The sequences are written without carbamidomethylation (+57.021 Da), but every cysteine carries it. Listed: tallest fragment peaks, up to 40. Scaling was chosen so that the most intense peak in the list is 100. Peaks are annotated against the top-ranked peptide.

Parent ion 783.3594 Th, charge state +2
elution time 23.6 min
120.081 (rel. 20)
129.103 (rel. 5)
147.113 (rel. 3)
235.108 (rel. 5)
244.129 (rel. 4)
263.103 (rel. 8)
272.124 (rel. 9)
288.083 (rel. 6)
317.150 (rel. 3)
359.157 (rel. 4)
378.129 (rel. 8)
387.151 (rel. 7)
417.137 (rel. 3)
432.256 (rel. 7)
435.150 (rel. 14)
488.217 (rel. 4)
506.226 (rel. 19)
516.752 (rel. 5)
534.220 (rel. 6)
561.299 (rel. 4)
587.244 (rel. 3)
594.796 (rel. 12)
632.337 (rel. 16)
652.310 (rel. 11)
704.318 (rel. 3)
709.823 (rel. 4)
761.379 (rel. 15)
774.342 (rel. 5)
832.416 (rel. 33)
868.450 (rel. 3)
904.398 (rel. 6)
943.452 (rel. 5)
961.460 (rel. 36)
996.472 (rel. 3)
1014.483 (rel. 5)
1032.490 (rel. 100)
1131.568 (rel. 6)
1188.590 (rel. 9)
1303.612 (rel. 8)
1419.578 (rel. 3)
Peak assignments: 147.113 = y1 +K; 432.256 = y3 +RE; 561.299 = y4 +E; 632.337 = y5 +A; 761.379 = y6 +E; 832.416 = y7 +A; 961.460 = y8 +E; 1032.490 = y9 +A; 516.752 = y9^2; 1131.568 = y10 +V; 1188.590 = y11 +G; 594.796 = y11^2; 1303.612 = y12 +D; 652.310 = y12^2; 709.823 = y13^2 +D; 263.103 = b2 +FD; 378.129 = b3 +D; 435.150 = b4 +G; 534.220 = b5 +V; 129.103 = y1-H2O; 943.452 = y8-H2O; 1014.483 = y9-H2O; 417.137 = b4-H2O; 587.244 = b6-H2O; 235.108 = a2; 506.226 = a5; 272.124 = internal DGV; 288.083 = internal DDG; 387.151 = internal DDGV; 120.081 = imm(F)
Possible sequences: {"FDDGVAEAEAEREK": "99%"}
Error: +2.4 ppm
Matched intensity: 91%
Cleavages seen: 12 of 13
From protein: DUF8004 domain-containing protein (SMACR_00602, A0A8S8ZHC0)
Residues: 630-643
Species: Sordaria macrospora
Measured neutral mass: 1564.704 Da

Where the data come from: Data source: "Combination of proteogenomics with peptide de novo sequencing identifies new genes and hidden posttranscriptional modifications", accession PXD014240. Taxon: Sordaria macrospora. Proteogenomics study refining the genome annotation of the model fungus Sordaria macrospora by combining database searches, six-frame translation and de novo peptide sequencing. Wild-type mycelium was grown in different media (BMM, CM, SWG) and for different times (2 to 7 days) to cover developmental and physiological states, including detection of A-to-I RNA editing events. Sample details: strain: R19027 (wild type); genotype: wild type; genome: PRJNA391581; material: mycelium; time: 7 days; medium: BMM liquid medium; method: trypsin digestion, pH 8. Protease for the digest: trypsin.